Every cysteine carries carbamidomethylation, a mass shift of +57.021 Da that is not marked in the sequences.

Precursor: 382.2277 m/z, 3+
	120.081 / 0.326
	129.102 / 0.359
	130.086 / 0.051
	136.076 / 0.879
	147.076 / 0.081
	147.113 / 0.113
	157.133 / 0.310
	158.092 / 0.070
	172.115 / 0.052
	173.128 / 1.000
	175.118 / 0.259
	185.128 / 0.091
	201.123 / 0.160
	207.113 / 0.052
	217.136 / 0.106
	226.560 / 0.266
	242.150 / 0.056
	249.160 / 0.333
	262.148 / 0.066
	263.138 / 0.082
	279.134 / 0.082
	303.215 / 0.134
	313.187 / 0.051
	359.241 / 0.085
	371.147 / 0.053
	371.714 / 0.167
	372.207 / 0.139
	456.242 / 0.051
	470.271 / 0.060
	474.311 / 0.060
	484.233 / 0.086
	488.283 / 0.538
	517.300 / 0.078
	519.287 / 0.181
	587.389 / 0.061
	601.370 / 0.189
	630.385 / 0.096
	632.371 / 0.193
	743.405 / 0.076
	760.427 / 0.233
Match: SLAIQISEKR
Estimated probability: 0.99
Modifications: none
Molecular formula: C49H89N15O16
Matched intensity: 36%
Protein's organism: Fervidobacterium changbaicum
Measured neutral mass: 1143.661 Da
Residues the ladder does not order: S1-L2, A3-I4, S7-E8
Fragment matches:
	120.081 / 0.326 = none
	129.102 / 0.359 = none
	130.086 / 0.051 = none
	136.076 / 0.879 = none
	147.076 / 0.081 = none
	147.113 / 0.113 = none
	157.133 / 0.310 = none
	158.092 / 0.070 = y1-NH3
	172.115 / 0.052 = none
	173.128 / 1.000 = a2
	175.118 / 0.259 = y1
	185.128 / 0.091 = none
	201.123 / 0.160 = b2
	207.113 / 0.052 = none
	217.136 / 0.106 = none
	226.560 / 0.266 = none
	242.150 / 0.056 = none
	249.160 / 0.333 = none
	262.148 / 0.066 = none
	263.138 / 0.082 = none
	279.134 / 0.082 = none
	303.215 / 0.134 = y2
	313.187 / 0.051 = internal AIQ
	359.241 / 0.085 = none
	371.147 / 0.053 = none
	371.714 / 0.167 = y6-H2O++
	372.207 / 0.139 = y6-NH3++
	456.242 / 0.051 = none
	470.271 / 0.060 = none
	474.311 / 0.060 = none
	484.233 / 0.086 = none
	488.283 / 0.538 = none
	517.300 / 0.078 = none
	519.287 / 0.181 = y4
	587.389 / 0.061 = none
	601.370 / 0.189 = none
	630.385 / 0.096 = none
	632.371 / 0.193 = y5
	743.405 / 0.076 = y6-NH3
	760.427 / 0.233 = y6

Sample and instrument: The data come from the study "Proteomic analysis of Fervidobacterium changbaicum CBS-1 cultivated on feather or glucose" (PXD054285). The sample analysed here came from Fervidobacterium changbaicum. Experimental condition: strain: CBS-1; genome: CP026721. The digest was prepared with trypsin. The mass spectrometer was Orbitrap Exploris 480.